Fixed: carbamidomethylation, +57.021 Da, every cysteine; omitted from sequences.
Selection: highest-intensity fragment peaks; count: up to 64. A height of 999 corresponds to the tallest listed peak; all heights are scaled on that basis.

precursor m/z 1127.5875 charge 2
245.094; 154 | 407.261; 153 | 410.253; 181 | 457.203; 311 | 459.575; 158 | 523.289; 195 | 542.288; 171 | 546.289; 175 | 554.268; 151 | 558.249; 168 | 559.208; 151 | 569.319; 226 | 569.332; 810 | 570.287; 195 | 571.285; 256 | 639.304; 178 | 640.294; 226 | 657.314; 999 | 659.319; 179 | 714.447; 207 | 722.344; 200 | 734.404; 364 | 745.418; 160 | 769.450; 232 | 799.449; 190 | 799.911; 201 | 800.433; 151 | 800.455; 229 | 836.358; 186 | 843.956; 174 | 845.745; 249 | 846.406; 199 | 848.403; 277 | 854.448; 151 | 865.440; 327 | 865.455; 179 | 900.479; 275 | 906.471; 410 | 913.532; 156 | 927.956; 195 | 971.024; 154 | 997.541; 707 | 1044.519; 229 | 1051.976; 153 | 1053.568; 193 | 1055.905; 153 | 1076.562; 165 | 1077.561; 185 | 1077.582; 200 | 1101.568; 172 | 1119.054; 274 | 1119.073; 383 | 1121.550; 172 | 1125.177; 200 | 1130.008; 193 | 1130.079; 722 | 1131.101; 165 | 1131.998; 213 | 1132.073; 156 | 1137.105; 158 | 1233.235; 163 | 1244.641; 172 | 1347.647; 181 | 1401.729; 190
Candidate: DQNVLSPVNCWNLLLNQVK
Confidence in the match: 0.90
Mods: only the fixed ones
Formula: C99H160N28O30S
Intensity explained: 19%
Backbone bonds with an ion: 5 of 18
Measured neutral mass: 2253.160 Da
Residues the ladder does not order: D1-V4, P7-V8, N9-L13, L14-K19
Interpreted peaks:
b4: 457.20
a5: 542.29
b5: 570.29
b6-18: 639.30
b6-17: 640.29
b6: 657.31
y6: 714.45
prec-17(2+): 1119.07
y11: 1401.73

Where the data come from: The sample originates from Homo sapiens. Experimental condition: material: esophagogastric junction tissue. Enzyme used for proteolysis: trypsin. The data come from autoflex.